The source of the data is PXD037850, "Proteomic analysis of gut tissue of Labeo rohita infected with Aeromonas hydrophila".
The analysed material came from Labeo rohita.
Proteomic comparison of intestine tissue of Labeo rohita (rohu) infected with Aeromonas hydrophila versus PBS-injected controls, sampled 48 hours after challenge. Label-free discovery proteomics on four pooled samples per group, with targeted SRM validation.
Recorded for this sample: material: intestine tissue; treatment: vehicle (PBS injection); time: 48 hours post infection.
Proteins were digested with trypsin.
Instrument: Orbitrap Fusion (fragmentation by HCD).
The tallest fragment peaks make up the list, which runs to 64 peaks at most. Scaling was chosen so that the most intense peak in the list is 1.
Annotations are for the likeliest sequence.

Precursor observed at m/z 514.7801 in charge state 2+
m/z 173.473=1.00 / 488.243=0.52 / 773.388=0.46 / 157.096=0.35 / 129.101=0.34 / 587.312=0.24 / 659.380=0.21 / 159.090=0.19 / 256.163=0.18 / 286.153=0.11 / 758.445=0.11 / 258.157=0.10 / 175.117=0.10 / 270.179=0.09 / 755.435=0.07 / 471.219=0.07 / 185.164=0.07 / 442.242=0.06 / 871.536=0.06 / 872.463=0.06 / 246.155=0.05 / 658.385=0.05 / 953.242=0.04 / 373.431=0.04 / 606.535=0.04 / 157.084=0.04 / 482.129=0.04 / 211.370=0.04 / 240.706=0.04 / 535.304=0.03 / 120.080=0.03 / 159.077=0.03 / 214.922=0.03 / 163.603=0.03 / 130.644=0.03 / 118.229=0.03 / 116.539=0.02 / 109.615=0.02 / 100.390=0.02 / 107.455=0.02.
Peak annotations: a1 at 129.101, b1 at 157.096, imm W at 159.090, y1 at 175.117, b2 at 256.163, int VW-CO at 258.157, int VW at 286.153, b3 at 442.242, y4-NH3 at 471.219, y4 at 488.243, y5 at 587.312, y6 at 773.388, y7 at 872.463
Call: [Carbamyl]-LVWVPSER (probable)
Mods: carbamylation on the N-terminus; Molecular formula: C47H73N13O13; Theoretical neutral mass: 1027.5451 Da; Precursor mass error: +0.6 ppm; Bond coverage: 5 of 7